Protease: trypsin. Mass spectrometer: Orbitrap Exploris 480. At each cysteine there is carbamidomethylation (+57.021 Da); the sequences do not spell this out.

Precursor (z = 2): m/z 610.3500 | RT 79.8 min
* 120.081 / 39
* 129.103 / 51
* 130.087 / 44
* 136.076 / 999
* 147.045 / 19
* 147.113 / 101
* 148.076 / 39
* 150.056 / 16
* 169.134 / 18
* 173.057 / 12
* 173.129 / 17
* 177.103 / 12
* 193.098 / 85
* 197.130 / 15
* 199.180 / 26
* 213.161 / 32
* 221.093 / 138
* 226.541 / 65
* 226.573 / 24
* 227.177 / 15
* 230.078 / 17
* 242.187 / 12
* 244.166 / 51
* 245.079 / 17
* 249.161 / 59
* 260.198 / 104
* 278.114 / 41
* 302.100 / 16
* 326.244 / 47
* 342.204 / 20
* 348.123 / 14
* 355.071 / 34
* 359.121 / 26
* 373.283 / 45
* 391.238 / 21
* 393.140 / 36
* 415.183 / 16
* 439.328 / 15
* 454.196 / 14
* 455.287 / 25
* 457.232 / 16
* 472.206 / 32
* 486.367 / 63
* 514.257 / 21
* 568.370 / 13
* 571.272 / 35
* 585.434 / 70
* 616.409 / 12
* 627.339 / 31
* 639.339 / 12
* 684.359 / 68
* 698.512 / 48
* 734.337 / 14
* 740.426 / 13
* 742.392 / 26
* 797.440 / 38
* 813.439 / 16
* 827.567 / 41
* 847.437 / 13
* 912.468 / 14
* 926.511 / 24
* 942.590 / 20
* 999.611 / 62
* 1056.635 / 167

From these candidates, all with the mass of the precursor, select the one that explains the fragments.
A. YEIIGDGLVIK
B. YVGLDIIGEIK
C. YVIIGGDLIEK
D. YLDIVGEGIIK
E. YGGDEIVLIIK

The peptide is YGGDEIVLIIK (E). Series b and y, matched ions: 3 for A, 3 for B, 2 for C, 4 for D and 14 for E.

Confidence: high, 99%
Fragment matches: imm. Y 136.076 | y10 1056.635 | b2 221.093 | y2 260.198 | y1 147.113 | a2 193.098 | y5 585.434 | y4 486.367 | y9 999.611 | y1-H2O 129.103 | y6 698.512 | int. IVL 326.244 | y3 373.283 | y1-NH3 130.087 | b3 278.114 | y7 827.567 | b4 393.140 | int. IV 213.161 | int. GGDE 359.121 | int. LI-CO 199.180 | int. EIVL 455.287 | y8 942.590 | int. EIV 342.204 | int. GGD 230.078 | int. DE 245.079 | int. GDEI 415.183 | int. GDE 302.100 | int. DEIV 457.232 | int. IVLI 439.328 | int. LI 227.177 | b7 734.337 | int. GD 173.057 | y2-H2O 242.187